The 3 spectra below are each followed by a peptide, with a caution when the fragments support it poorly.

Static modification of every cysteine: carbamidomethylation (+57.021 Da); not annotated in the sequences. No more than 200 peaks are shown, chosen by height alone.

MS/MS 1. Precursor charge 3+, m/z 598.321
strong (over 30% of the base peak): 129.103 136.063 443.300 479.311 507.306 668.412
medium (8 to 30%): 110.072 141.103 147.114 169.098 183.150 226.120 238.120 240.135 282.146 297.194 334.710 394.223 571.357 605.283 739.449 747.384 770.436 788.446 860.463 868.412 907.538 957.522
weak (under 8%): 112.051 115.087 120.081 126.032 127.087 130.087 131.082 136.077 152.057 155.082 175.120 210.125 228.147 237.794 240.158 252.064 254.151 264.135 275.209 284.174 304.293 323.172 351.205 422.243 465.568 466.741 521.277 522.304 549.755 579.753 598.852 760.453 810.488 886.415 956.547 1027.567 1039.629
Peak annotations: 147.114 (y(1)); 275.209 (y(2)); 443.300 (y(4)); 571.357 (y(6)); 668.412 (y(7)); 334.710 (y(7)(2+)); 739.449 (y(8)); 810.488 (y(9)); 907.538 (y(10)); 228.147 (b(2)); 605.283 (b(5)); 886.415 (b(8)); 129.103 (y(1)-H2O); 130.087 (y(1)-NH3); 394.223 (b(4)-H3PO4); 507.306 (b(5)-H3PO4); 788.446 (b(8)-H3PO4); 868.412 (b(8)-H2O); 1027.567 (b(11)-H3PO4); 127.087 (internal PG-CO); 141.103 (internal AP-CO); 155.082 (internal PG); 169.098 (internal AP); 226.120 (internal APG); 240.135 (internal PAA); 264.135 (internal PPS-H2O); 282.146 (internal PPS); 297.194 (internal PAK); 323.172 (internal PGAP); 521.277 (internal PPSPAA); 522.304 (internal PGAPAK)
Interpretation: RAPS(+79.97)IPPSPAAPGAPAKK
Confidence: 99%
Calculated monoisotopic mass: 1791.9397 Da

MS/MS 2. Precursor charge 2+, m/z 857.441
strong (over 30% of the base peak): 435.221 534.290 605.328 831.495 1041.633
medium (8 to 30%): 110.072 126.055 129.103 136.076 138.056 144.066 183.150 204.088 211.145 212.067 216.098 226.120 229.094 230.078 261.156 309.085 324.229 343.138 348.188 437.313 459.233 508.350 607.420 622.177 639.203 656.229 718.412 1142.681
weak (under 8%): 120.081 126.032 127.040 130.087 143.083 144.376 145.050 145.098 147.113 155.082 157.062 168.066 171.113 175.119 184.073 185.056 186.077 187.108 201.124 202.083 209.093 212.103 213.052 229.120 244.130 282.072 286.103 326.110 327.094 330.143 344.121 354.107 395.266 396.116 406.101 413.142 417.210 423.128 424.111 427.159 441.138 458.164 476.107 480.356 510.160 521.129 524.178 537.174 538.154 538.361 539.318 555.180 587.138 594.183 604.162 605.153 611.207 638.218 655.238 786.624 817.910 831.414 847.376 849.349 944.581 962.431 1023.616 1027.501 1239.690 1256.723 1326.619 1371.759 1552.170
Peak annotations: 147.113 (y(1)); 261.156 (y(2)); 348.188 (y(3)); 435.221 (y(4)); 534.290 (y(5)); 605.328 (y(6)); 718.412 (y(7)); 831.495 (y(8)); 944.581 (y(9)); 1041.633 (y(10)); 1142.681 (y(11)); 1256.723 (y(12)); 230.078 (b(2)); 344.121 (b(3)); 458.164 (b(4)); 129.103 (y(1)-H2O); 130.087 (y(1)-NH3); 244.130 (y(2)-NH3); 417.210 (y(4)-H2O); 1023.616 (y(10)-H2O); 1239.690 (y(12)-NH3); 212.067 (b(2)-H2O); 213.052 (b(2)-NH3); 326.110 (b(3)-H2O); 327.094 (b(3)-NH3); 441.138 (b(4)-NH3); 555.180 (b(5)-NH3); 656.229 (b(6)-NH3); 202.083 (a(2)); 171.113 (internal AV); 183.150 (internal PI-CO); 187.108 (internal VS); 211.145 (internal PI); 216.098 (internal NT); 229.094 (internal NN); 324.229 (internal PIL); 330.143 (internal NNT); 343.138 (internal NNN); 437.313 (internal PILL); 508.350 (internal PILLA); 607.420 (internal PILLAV)
Interpretation: DNNNNTPILLAVSSNK
Confidence: 99%
Calculated monoisotopic mass: 1712.8693 Da

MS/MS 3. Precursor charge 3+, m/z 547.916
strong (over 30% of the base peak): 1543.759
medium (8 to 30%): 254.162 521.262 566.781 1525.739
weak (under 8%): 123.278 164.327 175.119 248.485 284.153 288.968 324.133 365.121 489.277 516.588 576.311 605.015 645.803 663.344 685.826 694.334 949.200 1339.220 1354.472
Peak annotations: 175.119 (y(1)); 489.277 (y(4)); 576.311 (y(5)); 663.344 (y(6)); 254.162 (b(2)); 645.803 (y(12)-H3PO4(2+)); 694.334 (y(13)-H3PO4(2+))
Interpretation: RPSRS(+79.97)EGESSLSNR
Confidence: 45%
Could also be: RPS(+79.97)RSEGESSLSNR (prob. 40%)
Too few site-determining ions to place the modification firmly.

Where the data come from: The sample was sourced from Exaiptasia diaphana. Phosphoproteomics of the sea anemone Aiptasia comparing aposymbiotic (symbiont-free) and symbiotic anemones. Urea lysis, FASP trypsin/Lys-C digestion, high pH reversed-phase fractionation, TiO2 phosphopeptide enrichment, nanoLC on C18 with Q Exactive HF (DDA) or Orbitrap Fusion Lumos (DIA). Digested with trypsin. These are deconvoluted peaks, so an ion of higher charge, the precursor included, can appear at its 1+ m/z.